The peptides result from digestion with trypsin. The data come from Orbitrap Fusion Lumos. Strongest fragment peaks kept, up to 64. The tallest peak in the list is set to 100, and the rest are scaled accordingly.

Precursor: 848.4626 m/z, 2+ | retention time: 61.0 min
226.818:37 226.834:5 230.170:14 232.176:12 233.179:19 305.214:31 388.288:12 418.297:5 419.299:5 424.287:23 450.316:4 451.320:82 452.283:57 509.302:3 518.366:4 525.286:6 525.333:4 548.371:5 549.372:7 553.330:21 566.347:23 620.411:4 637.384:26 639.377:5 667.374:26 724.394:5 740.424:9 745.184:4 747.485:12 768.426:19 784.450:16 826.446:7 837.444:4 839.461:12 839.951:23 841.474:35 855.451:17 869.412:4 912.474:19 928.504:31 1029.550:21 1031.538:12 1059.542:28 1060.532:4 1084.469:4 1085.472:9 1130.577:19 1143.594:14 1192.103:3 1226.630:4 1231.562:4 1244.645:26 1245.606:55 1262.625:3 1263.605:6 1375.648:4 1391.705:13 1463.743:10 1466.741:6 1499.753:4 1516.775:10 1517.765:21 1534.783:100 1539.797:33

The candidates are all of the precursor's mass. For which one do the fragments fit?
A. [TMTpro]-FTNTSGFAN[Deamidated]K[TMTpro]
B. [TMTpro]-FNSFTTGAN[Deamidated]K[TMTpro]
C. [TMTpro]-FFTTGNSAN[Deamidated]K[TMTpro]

[TMTpro]-FTNTSGFAN[Deamidated]K[TMTpro] (A). Compare the matched b and y ions: 18 for A, 8 for B and 8 for C.

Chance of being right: 99%
Peak assignments:
305.214  cleaved tag
424.287  a1
451.320  y1
452.283  b1
525.333  a2
553.330  b2
566.347  y2
637.384  y3
639.377  a3
667.374  b3
740.424  a4
768.426  b4
784.450  y4
837.444  b5-H2O
839.461  prec-H2O++
839.951  prec-NH3++
841.474  y5
855.451  b5
912.474  b6
928.504  y6
1029.550  y7
1059.542  b7
1130.577  b8
1143.594  y8
1226.630  y9-H2O
1244.645  y9
1245.606  b9